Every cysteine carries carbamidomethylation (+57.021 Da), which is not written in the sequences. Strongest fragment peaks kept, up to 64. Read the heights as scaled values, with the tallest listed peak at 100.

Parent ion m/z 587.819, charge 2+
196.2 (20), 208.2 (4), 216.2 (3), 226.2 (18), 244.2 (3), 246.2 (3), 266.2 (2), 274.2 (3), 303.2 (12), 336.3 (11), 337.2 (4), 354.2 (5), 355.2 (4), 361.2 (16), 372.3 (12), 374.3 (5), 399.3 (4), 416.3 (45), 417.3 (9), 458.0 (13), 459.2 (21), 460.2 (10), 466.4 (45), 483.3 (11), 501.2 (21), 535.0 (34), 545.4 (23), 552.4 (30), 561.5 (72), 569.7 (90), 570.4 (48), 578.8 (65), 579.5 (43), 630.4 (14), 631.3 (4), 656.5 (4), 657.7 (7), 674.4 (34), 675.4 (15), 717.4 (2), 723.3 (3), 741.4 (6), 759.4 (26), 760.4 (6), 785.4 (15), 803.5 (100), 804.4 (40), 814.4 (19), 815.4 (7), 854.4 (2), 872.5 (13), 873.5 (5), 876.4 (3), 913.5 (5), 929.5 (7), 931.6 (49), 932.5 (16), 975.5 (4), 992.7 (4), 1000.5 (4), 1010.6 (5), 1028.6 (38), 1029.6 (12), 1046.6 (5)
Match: [+27.9949]-SKKEEELGVK
Confidence in the match: very weak
Alternative assignments: S[+27.9949]KKEEELGVK, very weak; SK[+27.9949]KEEELGVK, very weak
Protein: Transcription regulatory protein SNF2 (SNF2, P22082)
Taxon: Saccharomyces cerevisiae
Measured neutral mass: 1173.623 Da
Peaks accounted for for the first candidate:
196.2 20 n/a
208.2 4 n/a
216.2 3 a2
226.2 18 b2-H2O
244.2 3 b2
246.2 3 y2
266.2 2 n/a
274.2 3 n/a
303.2 12 y3
336.3 11 n/a
337.2 4 n/a
354.2 5 b3-H2O
355.2 4 n/a
361.2 16 n/a
372.3 12 b3
374.3 5 n/a
399.3 4 y4-NH3
416.3 45 y4
417.3 9 y4 13C
458.0 13 n/a
459.2 21 n/a
460.2 10 n/a
466.4 45 y8²⁺
483.3 11 b4-H2O
501.2 21 b4
535.0 34 n/a
545.4 23 y5
552.4 30 n/a
561.5 72 n/a
569.7 90 n/a
570.4 48 n/a
578.8 65 precursor-H2O²⁺
579.5 43 n/a
630.4 14 b5
631.3 4 b5 13C
656.5 4 y6-H2O
657.7 7 n/a
674.4 34 y6
675.4 15 y6 13C
717.4 2 n/a
723.3 3 n/a
741.4 6 b6-H2O
759.4 26 b6
760.4 6 b6 13C
785.4 15 y7-H2O
803.5 100 y7
804.4 40 y7 13C
814.4 19 n/a
815.4 7 n/a
854.4 2 b7-H2O
872.5 13 b7
873.5 5 b7 13C
876.4 3 n/a
913.5 5 y8-H2O
929.5 7 b8
931.6 49 y8
932.5 16 y8 13C
975.5 4 n/a
992.7 4 n/a
1000.5 4 a9
1010.6 5 b9-H2O
1028.6 38 b9
1029.6 12 b9 13C
1046.6 5 n/a

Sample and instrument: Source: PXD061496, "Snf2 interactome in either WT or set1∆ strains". organism=Saccharomyces cerevisiae. Sample details: material: Snf2-GFP affinity purification; extract: GFP nanobody pull-down, in-gel trypsin digest. enzyme=trypsin. Instrument used: Orbitrap Fusion. Fragment tolerance: 0.5 m/z.